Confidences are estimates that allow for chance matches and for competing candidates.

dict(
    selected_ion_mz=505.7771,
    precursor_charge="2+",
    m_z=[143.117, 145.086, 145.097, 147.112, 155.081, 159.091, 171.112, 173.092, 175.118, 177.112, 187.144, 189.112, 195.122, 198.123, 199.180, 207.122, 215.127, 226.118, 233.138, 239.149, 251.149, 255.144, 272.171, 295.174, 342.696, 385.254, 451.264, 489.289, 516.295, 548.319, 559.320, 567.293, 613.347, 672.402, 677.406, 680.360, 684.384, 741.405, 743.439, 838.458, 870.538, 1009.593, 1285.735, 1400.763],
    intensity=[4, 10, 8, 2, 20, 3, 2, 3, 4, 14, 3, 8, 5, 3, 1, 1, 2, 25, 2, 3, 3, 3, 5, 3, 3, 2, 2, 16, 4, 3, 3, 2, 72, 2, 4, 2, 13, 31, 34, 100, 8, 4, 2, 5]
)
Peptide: TAPGAPMLPR
Probability correct: 99%
Runners-up: none
PTMs: none; Monoisotopic mass: 1009.5379 Da; Intensity explained: 66%; Backbone bonds with an ion: 8 of 9; Protein match: Spliceosome associated factor 3, U4/U6 recycling protein (Sart3, Q9JLI8); Taxon: Mus musculus; Observed mass: 1009.540 Da
Ion assignments:
| m/z | ion |
|---|---|
| 175.12 | y1 |
| 272.17 | y2 |
| 385.25 | y3 |
| 516.30 | y4 |
| 613.35 | y5 |
| 684.38 | y6 |
| 342.70 | y6++ |
| 741.41 | y7 |
| 838.46 | y8 |
| 173.09 | b2 |
| 255.14 | y2-NH3 |
| 155.08 | b2-H2O |
| 145.10 | a2 |
| 226.12 | APG internal |
| 567.29 | PGAPML internal |

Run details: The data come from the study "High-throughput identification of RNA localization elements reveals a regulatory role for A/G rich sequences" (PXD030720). The sample comes from Mus musculus. The study identifies RNA sequence elements in mouse 3′ UTRs that direct transcripts to neurites, using a massively parallel reporter assay in neuronal cell lines. Proteins binding the identified localization elements were found by pull-down with desthiobiotinylated RNA probes from lysates of differentiated CAD or N2a cells, followed by LC-MS/MS. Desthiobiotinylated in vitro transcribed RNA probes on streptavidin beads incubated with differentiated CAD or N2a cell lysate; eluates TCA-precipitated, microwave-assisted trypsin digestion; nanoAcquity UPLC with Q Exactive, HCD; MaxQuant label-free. Experimental condition: material: RNA pull-down eluate from differentiated neuronal cell lysate; extract: desthiobiotinylated RNA affinity purification. Proteolysis was carried out with trypsin. Acquisition instrument: Q Exactive HF. The software merged each recognised isotope cluster into one peak at charge 1.